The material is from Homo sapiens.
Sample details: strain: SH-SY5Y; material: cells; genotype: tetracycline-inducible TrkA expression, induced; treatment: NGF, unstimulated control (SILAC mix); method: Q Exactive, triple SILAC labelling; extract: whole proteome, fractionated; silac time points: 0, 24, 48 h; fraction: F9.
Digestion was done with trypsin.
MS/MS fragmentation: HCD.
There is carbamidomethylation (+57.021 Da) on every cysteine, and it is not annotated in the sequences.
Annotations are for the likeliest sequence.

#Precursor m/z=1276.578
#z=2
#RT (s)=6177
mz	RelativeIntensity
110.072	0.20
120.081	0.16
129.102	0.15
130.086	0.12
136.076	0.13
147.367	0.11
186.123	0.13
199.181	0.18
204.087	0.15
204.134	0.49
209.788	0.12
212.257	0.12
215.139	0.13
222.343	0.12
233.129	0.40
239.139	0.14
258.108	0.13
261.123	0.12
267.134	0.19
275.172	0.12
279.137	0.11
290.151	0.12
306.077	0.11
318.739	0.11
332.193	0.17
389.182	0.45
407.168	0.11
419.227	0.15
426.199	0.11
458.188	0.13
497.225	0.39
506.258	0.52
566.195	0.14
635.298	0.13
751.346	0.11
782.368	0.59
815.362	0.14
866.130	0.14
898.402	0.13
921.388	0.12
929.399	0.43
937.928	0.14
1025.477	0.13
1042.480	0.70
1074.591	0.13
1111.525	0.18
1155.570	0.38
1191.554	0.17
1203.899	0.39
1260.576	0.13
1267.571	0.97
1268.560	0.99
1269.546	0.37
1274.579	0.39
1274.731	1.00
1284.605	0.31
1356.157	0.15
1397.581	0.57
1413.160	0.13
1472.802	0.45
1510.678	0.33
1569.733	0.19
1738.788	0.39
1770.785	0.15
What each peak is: 204.134 [y(2)] | 275.172 [y(3)] | 332.193 [y(4)] | 419.227 [y(5)] | 506.258 [y(6)] | 635.298 [y(7)] | 782.368 [y(8)] | 1397.581 [y(14)] | 1510.678 [y(15)] | 937.928 [y(18) 2+] | 815.362 [b(6)] | 929.399 [b(7)] | 1042.480 [b(8)] | 1155.570 [b(9)] | 1284.605 [b(10)] | 1770.785 [b(15)] | 129.102 [y(1)-H2O] | 130.086 [y(1)-NH3] | 186.123 [y(2)-H2O] | 267.134 [b(2)-H2O] | 497.225 [b(4)-H2O] | 1267.571 [parent-H2O 2+] | 258.108 [int(QE)] | 110.072 [immonium H] | 120.081 [immonium F] | 136.076 [immonium Y]
Putative peptide: (+42.01)-EIETYHNLLEGGQEDFESSGAGK
Confidence: firm
Competing matches: -
PTMs: acetylation on the N-terminus
Formula: C109H162N28O43
Bonds covered: 13 of 22
Taxon: Homo sapiens
Order not shown by the fragments: E1-Y5, G11-D15, G22-K23